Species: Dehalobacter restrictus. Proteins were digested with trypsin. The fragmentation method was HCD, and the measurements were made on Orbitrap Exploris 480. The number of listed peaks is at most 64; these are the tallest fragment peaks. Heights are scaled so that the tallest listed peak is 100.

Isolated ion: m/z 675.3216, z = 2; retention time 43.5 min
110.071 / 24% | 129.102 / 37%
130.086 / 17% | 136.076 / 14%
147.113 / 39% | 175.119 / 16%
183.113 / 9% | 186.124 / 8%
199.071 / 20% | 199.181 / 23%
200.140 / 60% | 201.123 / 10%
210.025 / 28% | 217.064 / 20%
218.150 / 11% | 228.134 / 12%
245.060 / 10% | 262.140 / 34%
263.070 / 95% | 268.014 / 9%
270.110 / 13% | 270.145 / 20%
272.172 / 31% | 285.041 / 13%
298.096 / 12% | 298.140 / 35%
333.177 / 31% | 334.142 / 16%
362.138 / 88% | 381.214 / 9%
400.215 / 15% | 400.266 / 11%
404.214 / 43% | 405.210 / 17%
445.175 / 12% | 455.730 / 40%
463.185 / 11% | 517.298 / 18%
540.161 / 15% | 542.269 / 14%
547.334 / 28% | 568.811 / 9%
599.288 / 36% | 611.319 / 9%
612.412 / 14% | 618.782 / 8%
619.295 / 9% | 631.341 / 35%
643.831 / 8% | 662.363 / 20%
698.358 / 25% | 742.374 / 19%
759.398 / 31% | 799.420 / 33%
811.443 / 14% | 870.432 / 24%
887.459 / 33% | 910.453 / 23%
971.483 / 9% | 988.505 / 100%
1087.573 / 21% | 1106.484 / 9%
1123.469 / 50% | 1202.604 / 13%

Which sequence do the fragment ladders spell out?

Precursor neutral mass is 1348.629 Da (m/z 675.3216, charge state 2+).

y ladder, read from the C-terminal end, beginning with water plus a proton (19.018):
y1 147.113: +128.095 = K
y2 262.140: +115.027 = maybe D
y3 333.177: +71.037 = A
y4 404.214: +71.037 = A
y5 517.298: +113.084 = L/I
y6 631.341: +114.043 = N
y7 759.398: +128.057 = Q
y8 887.459: +128.061 = Q
y9 988.505: +101.046 = T
y10 1087.573: +99.068 = V
y11 1202.604: +115.031 = D
From the last y ion to the whole peptide (MH+): 147.03 = M(+15.99)

b series (read from the N-terminus; start 1.007, a proton):
b2 263.070: +262.063 = a gap that could be D + M(+15.99), or M + M
b3 362.138: +99.068 = V
b4 463.185: +101.047 = T

The steps fix M[+15.9949]DVTQQNLAA<115.027>K, where a mass stands for residues that they leave open. Each L may be isoleucine.

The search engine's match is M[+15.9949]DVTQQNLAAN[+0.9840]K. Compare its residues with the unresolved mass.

115.027 = N[+0.9840] (calculated 115.027)
Total: 1348.629 Da calculated, 1348.629 Da from the precursor.

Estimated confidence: secure, 99%
Peaks accounted for: y1-H2O+ (129.102), y1-NH3+ (130.086), y1+ (147.113), internal VT-H2O (183.113), b2-CH4SO+ (199.071), internal NL-CO (200.140), internal VT (201.123), internal NL (228.134), b2-H2O+ (245.060), y2+ (262.140), b2+ (263.070), b3-CH4SO+ (298.140), y3+ (333.177), a3+ (334.142), b3+ (362.138), y4+ (404.214), b4-H2O+ (445.175), b4+ (463.185), y5+ (517.298), y6+ (631.341), y7-NH3+ (742.374), y7+ (759.398), y8-NH3+ (870.432), y8+ (887.459), y9-NH3+ (971.483), y9+ (988.505), y10+ (1087.573), y11+ (1202.604)